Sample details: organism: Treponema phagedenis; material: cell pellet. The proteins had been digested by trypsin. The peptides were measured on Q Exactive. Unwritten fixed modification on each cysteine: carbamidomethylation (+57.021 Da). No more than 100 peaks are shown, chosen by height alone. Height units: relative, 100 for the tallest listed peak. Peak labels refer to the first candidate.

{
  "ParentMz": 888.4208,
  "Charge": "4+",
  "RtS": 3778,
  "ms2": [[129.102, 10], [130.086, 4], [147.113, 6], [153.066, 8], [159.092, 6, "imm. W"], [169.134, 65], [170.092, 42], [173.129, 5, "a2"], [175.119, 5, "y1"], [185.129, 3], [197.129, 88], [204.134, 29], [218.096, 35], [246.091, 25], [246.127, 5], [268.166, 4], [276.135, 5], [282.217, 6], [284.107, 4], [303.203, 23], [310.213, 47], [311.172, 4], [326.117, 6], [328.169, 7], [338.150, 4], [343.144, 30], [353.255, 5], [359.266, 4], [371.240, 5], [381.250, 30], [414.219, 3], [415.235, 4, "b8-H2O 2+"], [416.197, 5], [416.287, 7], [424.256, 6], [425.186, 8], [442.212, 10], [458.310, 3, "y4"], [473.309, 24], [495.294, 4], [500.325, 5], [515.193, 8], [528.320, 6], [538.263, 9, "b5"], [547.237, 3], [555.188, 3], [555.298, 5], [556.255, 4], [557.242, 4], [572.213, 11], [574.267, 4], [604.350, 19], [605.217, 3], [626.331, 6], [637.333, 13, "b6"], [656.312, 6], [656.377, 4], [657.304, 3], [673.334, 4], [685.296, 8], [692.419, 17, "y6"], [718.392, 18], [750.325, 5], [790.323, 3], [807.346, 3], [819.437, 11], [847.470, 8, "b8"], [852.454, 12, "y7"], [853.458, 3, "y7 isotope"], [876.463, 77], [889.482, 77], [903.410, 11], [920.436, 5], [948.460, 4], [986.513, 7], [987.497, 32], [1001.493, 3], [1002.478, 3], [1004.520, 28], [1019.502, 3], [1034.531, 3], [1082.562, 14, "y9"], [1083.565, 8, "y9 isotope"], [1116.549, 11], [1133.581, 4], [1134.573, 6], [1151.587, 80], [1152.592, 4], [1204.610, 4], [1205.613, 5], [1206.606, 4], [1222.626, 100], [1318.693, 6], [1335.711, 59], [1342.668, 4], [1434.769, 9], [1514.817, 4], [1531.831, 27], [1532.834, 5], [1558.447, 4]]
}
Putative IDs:
- SIAEHVPIWDSEVCIQCGQCVMVCPHAVIR [0.90]
Mods: only the fixed ones
Calculated mass: 3549.6448 Da
Mass error: +2.6 ppm
Explained intensity: 8%
Backbone bonds with an ion: 8 of 29
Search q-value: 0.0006
Observed mass: 3549.654 Da
Further peaks fit a co-eluting peptide: NMPVIAFQGTNMGLVGK [z=2] - y1 (147.113) | y2 (204.134) | b2 (246.091) | y3 (303.203) | b3 (343.144) | y4 (416.287) | b4 (442.212) | y5 (473.309) | b5 (555.298) | y6 (604.350) | b6 (626.331) | y7 (718.392) | y8 (819.437) | y9 (876.463) | y10 (1004.520) | y11 (1151.587) | y12 (1222.626) | y13 (1335.711) | y15 (1531.831)